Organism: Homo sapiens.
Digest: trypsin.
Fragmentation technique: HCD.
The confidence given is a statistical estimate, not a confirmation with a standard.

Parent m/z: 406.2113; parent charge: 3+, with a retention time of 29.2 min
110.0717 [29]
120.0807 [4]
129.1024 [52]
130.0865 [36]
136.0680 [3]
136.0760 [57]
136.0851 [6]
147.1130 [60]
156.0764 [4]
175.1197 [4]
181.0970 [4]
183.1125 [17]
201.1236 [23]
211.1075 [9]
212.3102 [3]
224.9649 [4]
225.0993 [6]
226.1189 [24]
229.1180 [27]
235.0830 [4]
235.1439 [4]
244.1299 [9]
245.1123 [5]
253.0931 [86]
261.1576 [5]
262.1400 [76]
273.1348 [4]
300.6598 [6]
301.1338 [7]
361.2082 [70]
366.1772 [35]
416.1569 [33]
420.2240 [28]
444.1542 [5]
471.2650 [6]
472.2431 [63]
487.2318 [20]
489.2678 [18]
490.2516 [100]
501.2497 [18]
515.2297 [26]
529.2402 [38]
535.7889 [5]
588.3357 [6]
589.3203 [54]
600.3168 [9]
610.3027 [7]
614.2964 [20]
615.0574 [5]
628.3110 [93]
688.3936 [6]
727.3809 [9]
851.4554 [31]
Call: IDHYVVEVN[+0.9840]K (very high)
Formula: C55H85N13O18
Calculated monoisotopic mass: 1215.6136 Da
Bonds covered: 8 of 9
Source protein: Rabenosyn-5 (RBSN, Q9H1K0)
Species: Homo sapiens
Interpreted peaks:
147.11 y1
262.14 y2
361.21 y3
490.25 y4
589.32 y5
688.39 y6
851.46 y7
229.12 b2
366.18 b3
529.24 b4
628.31 b5
727.38 b6
129.10 y1-H2O
130.09 y1-NH3
244.13 y2-H2O
245.11 y2-NH3
472.24 y4-H2O
211.11 b2-H2O
610.30 b5-H2O
201.12 a2
501.25 a4
600.32 a5
225.10 internal-DH-CO
253.09 internal-DH
416.16 internal-DHY
110.07 imm(H)
136.08 imm(Y)